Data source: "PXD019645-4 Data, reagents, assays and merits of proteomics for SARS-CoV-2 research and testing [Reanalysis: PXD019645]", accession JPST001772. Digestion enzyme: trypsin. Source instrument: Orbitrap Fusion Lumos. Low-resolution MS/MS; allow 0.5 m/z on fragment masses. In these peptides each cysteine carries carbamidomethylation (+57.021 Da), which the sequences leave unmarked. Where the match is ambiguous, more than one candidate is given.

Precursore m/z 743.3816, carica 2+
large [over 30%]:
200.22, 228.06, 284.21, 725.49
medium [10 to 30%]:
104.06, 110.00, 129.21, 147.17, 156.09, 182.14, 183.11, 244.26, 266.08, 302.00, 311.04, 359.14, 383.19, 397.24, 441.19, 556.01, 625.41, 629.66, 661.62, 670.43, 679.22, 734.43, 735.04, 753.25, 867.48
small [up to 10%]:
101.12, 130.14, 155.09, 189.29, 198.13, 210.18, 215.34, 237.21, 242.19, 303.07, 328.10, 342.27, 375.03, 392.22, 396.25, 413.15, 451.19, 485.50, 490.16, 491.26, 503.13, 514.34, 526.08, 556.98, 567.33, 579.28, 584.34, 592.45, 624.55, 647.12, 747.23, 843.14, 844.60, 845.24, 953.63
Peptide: QVMMENKLEVHK
Confidence: 99%
Modified residues: none
Matched intensity: 49%
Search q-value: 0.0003
Residues whose order the peaks leave open: Q1-V2, L8-E9
Ions assigned: 200.22 a2, 228.06 b2, 284.21 y2, 734.43 precursor-H2O++, 110.00 H immonium, 129.21 y1-H2O, 359.14 b3, 753.25 y6, 867.48 y7, 670.43 b11++ or y11-H2O++, 625.41 y5, 266.08 y2-H2O, 104.06 M immonium, 383.19 y3, 147.17 y1, 210.18 b2-H2O, 342.27 b3-NH3, 490.16 b4, 101.12 a1